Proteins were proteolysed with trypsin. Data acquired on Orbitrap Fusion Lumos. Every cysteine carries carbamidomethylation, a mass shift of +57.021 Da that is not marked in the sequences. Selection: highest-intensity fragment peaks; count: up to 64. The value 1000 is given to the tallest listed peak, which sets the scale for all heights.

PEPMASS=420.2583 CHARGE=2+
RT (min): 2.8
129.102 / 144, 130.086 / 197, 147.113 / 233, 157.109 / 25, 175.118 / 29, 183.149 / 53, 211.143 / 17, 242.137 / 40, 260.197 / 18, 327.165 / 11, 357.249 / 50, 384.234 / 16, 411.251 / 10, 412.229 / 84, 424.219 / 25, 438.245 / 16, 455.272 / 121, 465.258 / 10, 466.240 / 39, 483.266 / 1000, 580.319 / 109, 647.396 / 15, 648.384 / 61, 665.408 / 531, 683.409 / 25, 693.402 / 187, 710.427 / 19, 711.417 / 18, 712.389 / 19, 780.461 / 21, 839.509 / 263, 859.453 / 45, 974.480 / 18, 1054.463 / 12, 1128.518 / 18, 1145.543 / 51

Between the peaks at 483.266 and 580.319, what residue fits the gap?
Observed 97.053, residue mass 97.053, matched to proline (P).

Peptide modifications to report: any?
Nope.

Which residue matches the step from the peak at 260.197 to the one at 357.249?
Delta = 97.052; match: proline (P) (residue mass 97.053).

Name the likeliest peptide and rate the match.
RPSAAPIK (confidence 0.99)

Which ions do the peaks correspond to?
129.102: y1-18, 130.086: y1-17, 147.113: y1, 183.149: int(PI-28), 211.143: int(PI), 242.137: b5^2+, 260.197: y2, 327.165: int(PSAA), 357.249: y3, 384.234: a4, 411.251: prec-18^2+, 412.229: b4, 424.219: int(PSAAP), 455.272: a5, 465.258: b5-18, 466.240: b5-17, 483.266: b5, 580.319: b6, 665.408: a7, 683.409: y7, 693.402: b7, 839.509: prec